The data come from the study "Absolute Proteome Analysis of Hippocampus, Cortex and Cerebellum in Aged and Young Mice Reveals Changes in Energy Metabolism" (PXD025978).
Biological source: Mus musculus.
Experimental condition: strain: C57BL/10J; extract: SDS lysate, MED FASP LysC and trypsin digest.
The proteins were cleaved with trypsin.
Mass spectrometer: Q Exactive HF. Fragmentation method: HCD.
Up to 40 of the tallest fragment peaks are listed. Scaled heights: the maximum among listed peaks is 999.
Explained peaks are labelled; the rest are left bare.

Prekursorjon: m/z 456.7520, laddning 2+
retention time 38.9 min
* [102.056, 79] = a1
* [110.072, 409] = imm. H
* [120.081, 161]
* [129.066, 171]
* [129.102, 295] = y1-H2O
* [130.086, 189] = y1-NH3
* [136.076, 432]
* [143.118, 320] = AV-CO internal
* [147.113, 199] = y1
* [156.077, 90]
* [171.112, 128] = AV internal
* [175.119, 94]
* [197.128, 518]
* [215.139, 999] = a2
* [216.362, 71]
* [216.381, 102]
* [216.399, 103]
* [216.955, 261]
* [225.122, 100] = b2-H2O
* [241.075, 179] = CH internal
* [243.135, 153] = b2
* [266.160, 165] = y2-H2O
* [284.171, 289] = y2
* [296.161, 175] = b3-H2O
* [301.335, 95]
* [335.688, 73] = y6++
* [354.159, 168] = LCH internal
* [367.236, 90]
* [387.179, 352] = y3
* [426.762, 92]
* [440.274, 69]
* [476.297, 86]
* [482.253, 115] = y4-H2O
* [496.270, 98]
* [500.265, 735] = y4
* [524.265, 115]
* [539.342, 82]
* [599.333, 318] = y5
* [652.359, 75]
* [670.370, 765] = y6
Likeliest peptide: EIAVLCHK
Match probability: 99%
Elemental formula: C40H69N11O11S | Backbone bonds with an ion: 6 of 7 | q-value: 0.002 | Order not shown by the fragments: E1-I2